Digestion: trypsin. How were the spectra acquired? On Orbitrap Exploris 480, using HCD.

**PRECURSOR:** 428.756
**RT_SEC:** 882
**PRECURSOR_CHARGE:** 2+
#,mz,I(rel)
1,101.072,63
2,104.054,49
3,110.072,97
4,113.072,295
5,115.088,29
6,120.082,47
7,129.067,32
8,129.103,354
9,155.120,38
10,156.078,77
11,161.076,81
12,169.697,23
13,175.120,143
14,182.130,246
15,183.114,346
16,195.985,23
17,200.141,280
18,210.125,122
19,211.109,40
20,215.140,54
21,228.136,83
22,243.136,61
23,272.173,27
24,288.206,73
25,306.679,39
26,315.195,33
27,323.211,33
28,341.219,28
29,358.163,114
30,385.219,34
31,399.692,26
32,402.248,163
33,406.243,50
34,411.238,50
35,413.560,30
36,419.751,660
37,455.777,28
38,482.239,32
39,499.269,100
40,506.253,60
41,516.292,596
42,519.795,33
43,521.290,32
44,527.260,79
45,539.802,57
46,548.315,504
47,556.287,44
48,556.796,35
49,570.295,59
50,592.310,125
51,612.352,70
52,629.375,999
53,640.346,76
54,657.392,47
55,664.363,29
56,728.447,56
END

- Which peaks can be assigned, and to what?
  101.072 (a1), 175.120 (y1), 200.141 (a2), 210.125 (b2-H2O), 211.109 (b2-NH3), 228.136 (b2), 288.206 (y2), 306.679 (y5-NH3 2+), 315.195 (y5 2+), 323.211 (b3-H2O), 341.219 (b3), 385.219 (y3-NH3), 402.248 (y3), 419.751 (parent-H2O 2+), 499.269 (y4-NH3), 516.292 (y4), 612.352 (y5-NH3), 629.375 (y5), 728.447 (y6)

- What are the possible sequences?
  QVLNNLR
Estimated confidence: 99%
Also possible: none close

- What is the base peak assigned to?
  Ion y5 is the peak at m/z 629.375: the last 5 residues (LNNLR), charge 1+.